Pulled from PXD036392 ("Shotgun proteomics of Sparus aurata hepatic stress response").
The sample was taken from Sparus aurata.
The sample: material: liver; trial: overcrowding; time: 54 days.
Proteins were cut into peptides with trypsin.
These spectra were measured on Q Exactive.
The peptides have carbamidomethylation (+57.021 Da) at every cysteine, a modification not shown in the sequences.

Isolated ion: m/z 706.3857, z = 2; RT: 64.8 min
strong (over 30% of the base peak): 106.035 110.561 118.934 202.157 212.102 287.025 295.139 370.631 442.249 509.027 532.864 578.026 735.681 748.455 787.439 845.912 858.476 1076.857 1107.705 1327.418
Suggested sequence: NPTLQAGGINIASR
Certainty: 0.60
Ions assigned: 212.102 = b2, 295.139 = b3-H2O, 787.439 = y8, 858.476 = y9